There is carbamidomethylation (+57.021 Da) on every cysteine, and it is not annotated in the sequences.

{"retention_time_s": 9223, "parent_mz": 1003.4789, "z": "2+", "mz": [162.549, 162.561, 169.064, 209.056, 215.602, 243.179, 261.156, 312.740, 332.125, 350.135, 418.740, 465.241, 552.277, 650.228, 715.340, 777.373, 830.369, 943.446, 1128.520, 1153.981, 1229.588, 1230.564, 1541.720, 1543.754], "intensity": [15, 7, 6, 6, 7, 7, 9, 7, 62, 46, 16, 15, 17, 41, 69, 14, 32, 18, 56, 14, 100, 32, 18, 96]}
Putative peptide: DSFLSSLTGQLDYNGFNK - weak, 60%
Assignments: 1543.754 (y14), 332.125 (b3-H2O), 350.135 (b3), 1541.720 (b14), 465.241 (y4), 261.156 (y2)

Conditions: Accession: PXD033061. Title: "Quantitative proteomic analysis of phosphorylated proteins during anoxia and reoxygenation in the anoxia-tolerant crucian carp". The specimen is from Carassius carassius. Sample conditions: material: brain; extract: phosphopeptides (TiO2 enrichment). Protease used: trypsin. Measured on Q Exactive.